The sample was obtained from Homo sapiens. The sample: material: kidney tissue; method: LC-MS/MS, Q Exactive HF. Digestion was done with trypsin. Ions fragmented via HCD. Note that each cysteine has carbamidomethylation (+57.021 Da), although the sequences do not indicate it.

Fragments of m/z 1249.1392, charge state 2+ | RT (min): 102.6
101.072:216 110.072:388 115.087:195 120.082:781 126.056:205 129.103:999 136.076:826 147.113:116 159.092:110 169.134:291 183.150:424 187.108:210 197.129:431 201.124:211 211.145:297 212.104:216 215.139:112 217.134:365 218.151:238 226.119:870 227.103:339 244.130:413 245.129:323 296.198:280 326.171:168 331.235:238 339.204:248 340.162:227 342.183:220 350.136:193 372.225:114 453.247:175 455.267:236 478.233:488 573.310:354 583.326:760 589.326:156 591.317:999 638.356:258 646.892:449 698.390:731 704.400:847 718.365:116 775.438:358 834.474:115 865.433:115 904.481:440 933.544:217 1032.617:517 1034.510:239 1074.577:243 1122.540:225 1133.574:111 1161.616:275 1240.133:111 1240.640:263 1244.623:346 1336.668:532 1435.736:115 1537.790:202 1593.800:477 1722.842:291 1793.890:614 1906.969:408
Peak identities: y1+ (147.11), y2+ (218.15), y3+ (331.24), y5+ (589.33), y6+ (718.37), y7+ (865.43), y9+ (1122.54), y11+ (1336.67), y12+ (1435.74), y14+ (1593.80), y15+ (1722.84), y16+ (1793.89), y17+ (1906.97), y19++ (1074.58), b3+ (350.14), b4+ (478.23), b5+ (591.32), b6+ (704.40), b7+ (775.44), b8+ (904.48), b11+ (1161.62), y1-H2O+ (129.10), y2-NH3+ (201.12), b5-H2O+ (573.31), prec-H2O++ (1240.13), prec-NH3++ (1240.64), int(TL-H2O) (197.13), int(TL) (215.14), int(DK) (244.13), Q immonium (101.07), F immonium (120.08), Y immonium (136.08)
Match: YADKLIAEGTVTLQEFEEEIAK
Assignment confidence: very high
Modifications: none
Elemental formula: C112H177N25O39
Monoisotopic mass: 2496.2636 Da
Error: +0.1 ppm
Explained intensity: 55%
Bonds covered: 15 of 21
Protein: 2-oxoglutarate dehydrogenase-like, mitochondrial (OGDHL, Q9ULD0)
Location: 527-548
Measured neutral mass: 2496.264 Da
Order taken from the database: Y1-D3, G9-T10, T12-L13, Q14-E15